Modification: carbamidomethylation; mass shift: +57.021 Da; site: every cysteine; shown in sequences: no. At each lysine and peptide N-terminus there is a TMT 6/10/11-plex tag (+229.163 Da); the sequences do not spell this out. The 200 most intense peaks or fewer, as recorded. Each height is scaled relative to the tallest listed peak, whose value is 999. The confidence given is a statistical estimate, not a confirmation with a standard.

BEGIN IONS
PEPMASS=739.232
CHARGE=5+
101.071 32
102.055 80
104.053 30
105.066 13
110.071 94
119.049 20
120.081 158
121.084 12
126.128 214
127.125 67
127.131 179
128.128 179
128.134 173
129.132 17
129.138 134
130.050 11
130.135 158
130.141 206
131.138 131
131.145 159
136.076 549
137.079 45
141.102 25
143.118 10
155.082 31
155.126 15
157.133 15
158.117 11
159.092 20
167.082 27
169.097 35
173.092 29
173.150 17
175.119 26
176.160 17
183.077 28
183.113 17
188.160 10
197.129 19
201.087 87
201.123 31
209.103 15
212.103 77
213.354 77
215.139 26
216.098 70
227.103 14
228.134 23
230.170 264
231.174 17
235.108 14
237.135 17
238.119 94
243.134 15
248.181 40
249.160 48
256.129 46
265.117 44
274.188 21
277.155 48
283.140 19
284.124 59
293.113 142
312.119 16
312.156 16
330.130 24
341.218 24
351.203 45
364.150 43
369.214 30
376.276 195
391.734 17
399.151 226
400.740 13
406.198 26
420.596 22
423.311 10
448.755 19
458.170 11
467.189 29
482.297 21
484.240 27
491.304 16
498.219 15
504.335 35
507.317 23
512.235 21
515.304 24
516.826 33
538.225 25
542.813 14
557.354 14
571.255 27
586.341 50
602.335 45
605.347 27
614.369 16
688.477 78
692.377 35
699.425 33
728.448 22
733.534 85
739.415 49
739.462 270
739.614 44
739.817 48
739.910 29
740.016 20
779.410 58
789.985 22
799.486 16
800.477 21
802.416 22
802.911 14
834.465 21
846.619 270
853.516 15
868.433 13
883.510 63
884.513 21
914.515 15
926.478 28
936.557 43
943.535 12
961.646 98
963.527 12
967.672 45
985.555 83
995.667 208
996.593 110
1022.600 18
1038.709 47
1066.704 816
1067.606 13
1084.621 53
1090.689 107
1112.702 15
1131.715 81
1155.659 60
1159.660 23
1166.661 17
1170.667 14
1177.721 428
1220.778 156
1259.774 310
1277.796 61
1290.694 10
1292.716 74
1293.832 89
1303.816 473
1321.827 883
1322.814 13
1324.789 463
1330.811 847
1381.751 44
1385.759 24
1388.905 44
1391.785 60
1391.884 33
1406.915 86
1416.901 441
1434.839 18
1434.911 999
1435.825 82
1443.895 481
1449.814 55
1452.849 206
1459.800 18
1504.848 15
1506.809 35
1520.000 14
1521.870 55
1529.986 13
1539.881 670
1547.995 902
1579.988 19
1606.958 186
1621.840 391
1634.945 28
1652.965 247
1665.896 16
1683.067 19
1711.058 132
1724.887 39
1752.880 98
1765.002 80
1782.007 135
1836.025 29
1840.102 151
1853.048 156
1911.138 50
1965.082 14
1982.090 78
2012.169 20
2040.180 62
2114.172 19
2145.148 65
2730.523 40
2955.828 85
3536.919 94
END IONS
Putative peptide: TKPPLAPGTILYEAELSQFSEDIKK
ID confidence: 99%
Intensity explained: 68%
Backbone bonds with an ion: 20 of 24
From protein: Protein Niban 1 (NIBAN1, Q9BZQ8)
Protein positions: 61-85
Observed mass: 3691.124 Da
Order not fixed by the main ion series: T1-K2, P3-L5, P7-G8
Fragment ions:
101.07	imm(Q)
102.06	imm(E)
120.08	imm(F)
121.08	imm(F) 13C
126.13	tag reporter
127.13	tag reporter
127.13	tag reporter
128.13	tag reporter
128.13	tag reporter
129.13	tag reporter
129.14	tag reporter
130.14	tag reporter
130.14	tag reporter
131.14	tag reporter
131.15	tag reporter
136.08	imm(Y)
137.08	imm(Y) 13C
141.10	int(AP-28)
155.08	int(PG)
169.10	int(AP)
173.09	int(EA-28)
183.08	int(EA-18)
183.11	int(LS-18)
197.13	int(TI-18)
201.09	int(EA)
201.12	int(LS)
215.14	int(TI)
216.10	int(SQ)
230.17	tag ion
231.17	tag ion 13C
235.11	int(FS)
238.12	int(PGT-18)
243.13	int(EL)
249.16	int(LY-28)
256.13	int(PGT)
265.12	int(YE-28)
277.16	int(LY)
293.11	int(YE)
312.12	int(EAE-18)
330.13	int(EAE)
364.15	int(YEA)
369.21	int(PGTI)
376.28	y1
406.20	int(LYE)
482.30	int(PGTIL)
688.48	b2
733.53	y2
846.62	y3
961.65	y4
967.67	a5
995.67	b5
1038.71	a6
1066.70	b6
1090.69	y5
1177.72	y6
1220.78	b8
1292.72	b20-18^2
1293.83	a9
1303.82	b9-18
1321.83	b9
1324.79	y7
1406.92	a10
1416.90	b10-18
1434.84	y8-18
1434.91	b10
1435.83	y8-17
1452.85	y8
1520.00	a11
1521.87	y9-18
1529.99	b11-18
1539.88	y9
1548.00	b11
1634.95	y10-18
1652.97	y10
1683.07	a12
1711.06	b12
1782.01	y11
1836.03	y12-17
1840.10	b13
1853.05	y12
1911.14	b14
1982.09	y13
2040.18	b15
2145.15	y14

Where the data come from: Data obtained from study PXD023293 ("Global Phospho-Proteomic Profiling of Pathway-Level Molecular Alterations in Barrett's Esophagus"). The sample material stems from Homo sapiens. Experimental condition: material: esophageal biopsy; multiplexed: Barrett's esophagus, paired adjacent normal and non-Barrett's control biopsies. Proteins were digested with trypsin. Analysis was carried out on Q Exactive HF-X. Fragments with a clear isotope pattern were recalculated as singly charged ions.